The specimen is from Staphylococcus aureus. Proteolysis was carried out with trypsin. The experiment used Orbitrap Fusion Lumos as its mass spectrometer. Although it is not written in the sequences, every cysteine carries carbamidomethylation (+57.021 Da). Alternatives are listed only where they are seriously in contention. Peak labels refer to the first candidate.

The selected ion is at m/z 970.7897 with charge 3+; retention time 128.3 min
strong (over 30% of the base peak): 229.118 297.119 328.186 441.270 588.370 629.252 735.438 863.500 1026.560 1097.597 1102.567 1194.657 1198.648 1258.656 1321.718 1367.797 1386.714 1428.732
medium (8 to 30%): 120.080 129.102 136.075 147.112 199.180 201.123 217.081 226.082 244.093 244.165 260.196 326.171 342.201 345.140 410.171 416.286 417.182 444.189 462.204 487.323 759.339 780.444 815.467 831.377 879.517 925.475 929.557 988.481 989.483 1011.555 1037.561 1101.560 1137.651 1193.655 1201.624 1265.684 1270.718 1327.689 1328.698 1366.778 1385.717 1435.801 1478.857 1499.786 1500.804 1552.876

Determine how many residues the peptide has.
Residues: 26.

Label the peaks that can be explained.
147.112: y1 +K, 260.196: y2 +L, 416.286: y4 +GV, 487.323: y5 +A, 244.165: y5++, 588.370: y6 +T, 735.438: y7 +F, 863.500: y8 +Q, 1026.560: y9 +Y, 1097.597: y10 +A, 1198.648: y11 +T, 1327.689: y12 +E, 1428.732: y13 +T, 988.481: y18++, 244.093: b2 +EN, 129.102: y1-H2O, 226.082: b2-H2O, 297.119: b3-H2O, 444.189: b4-H2O, 345.140: int(NTE), 410.171: int(FFD), 120.080: F immonium, 136.075: Y immonium

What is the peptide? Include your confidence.
ENAFFDPNTEM(ox)GLTETAYQFTAGVLK [0.99]

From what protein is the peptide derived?
Glutamine synthetase (glnA, P0A040), residues 257 to 282 (not unique: other genes encoding it, 3).

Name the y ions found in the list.
y1, y2, y4, y5, y6, y7, y8, y9, y10, y11, y12, y13 and y18.

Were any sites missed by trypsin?
No.